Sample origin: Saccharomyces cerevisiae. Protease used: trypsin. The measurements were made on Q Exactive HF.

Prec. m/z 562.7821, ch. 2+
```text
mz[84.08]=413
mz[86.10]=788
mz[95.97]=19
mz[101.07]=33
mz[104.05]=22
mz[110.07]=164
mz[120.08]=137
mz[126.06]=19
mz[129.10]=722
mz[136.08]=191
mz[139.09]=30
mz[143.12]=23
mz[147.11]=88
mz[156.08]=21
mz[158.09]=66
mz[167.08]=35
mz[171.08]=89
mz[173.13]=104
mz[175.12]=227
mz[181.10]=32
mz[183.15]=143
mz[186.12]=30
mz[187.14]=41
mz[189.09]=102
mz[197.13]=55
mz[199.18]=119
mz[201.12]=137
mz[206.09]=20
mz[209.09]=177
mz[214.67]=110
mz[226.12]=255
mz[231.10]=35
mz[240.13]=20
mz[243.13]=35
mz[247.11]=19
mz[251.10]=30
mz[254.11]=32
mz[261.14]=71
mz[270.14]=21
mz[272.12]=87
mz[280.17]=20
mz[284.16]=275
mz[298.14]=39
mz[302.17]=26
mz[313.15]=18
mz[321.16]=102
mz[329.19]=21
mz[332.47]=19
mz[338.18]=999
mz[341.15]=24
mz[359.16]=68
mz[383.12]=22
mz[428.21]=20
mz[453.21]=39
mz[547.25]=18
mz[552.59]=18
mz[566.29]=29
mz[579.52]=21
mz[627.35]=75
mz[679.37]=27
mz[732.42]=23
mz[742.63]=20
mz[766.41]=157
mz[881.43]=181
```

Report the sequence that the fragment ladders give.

The precursor has m/z 562.7821 and charge 2+, which gives a neutral mass of 1123.550 Da.

Take water plus a proton (19.018) as the start and read the y series from the C-terminus:
y1 175.12: +156.10 = R
y2 338.18: +163.06 = Y
y3 453.21: +115.03 = D
y4 566.29: +113.08 = L/I
y5 679.37: +113.08 = L/I
y6 766.41: +87.04 = S
y7 881.43: +115.02 = D
Subtracting the last y ion from MH+: 243.13 = tentatively D + K, or R + S, order unknown

The steps fix [243.13 Da]DSLLDYR, where a mass stands for residues that they leave open. Leu and Ile weigh the same, so both are written L.

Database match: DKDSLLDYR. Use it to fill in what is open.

- DK: calculated 243.122, observed 243.13
Its calculated mass is 1123.551 Da, and the precursor gives 1123.550.

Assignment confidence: 0.98
Fragment ions: 84.08 K-NH3 immonium; 86.10 L/I immonium; 136.08 Y immonium; 158.09 y1-NH3; 173.13 internal-SL-CO; 175.12 y1; 201.12 internal-SL; 226.12 b2-H2O; 321.16 y2-NH3; 338.18 y2; 341.15 b3-H2O; 359.16 b3; 453.21 y3; 566.29 y4; 679.37 y5; 766.41 y6; 881.43 y7